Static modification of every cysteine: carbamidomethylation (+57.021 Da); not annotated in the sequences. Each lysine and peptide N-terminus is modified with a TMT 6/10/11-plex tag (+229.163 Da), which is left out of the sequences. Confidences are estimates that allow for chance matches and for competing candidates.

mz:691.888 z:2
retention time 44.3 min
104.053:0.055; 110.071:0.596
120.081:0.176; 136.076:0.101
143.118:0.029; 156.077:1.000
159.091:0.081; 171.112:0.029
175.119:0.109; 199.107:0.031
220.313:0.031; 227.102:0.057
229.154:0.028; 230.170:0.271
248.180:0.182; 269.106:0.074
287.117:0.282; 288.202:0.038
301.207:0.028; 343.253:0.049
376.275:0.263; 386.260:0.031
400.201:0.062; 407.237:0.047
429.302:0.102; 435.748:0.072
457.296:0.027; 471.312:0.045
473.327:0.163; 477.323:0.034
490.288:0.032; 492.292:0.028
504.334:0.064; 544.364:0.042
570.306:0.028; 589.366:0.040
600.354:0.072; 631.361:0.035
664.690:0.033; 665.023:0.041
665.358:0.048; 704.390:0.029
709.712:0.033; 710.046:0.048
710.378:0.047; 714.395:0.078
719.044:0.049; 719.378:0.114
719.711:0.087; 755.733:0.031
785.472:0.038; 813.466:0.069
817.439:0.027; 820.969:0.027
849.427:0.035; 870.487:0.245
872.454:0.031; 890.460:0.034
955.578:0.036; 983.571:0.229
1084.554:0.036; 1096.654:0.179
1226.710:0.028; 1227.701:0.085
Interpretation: AGLEGGVGLLMH - very high
Mods: only the fixed ones
Theoretical neutral mass: 1381.7591 Da
Observed mass: 1381.761 Da
Stretches of unproven order: G2-L3
Assigned peaks:
mz,ion
156.077,y1
287.117,y2
400.201,y3
570.306,y5
301.207,b1
471.312,b3
600.354,b4
714.395,b6
813.466,b7
870.487,b8
983.571,b9
1096.654,b10
1227.701,b11
269.106,y2-H2O
785.472,a7
955.578,a9
143.118,int(GL-CO)
171.112,int(GL)
104.053,immonium M
110.071,immonium H
230.170,tag ion

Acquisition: This sample is of Oceanidesulfovibrio marinus origin. Proteins were digested with trypsin. How were the spectra acquired? On Q Exactive Plus, using HCD.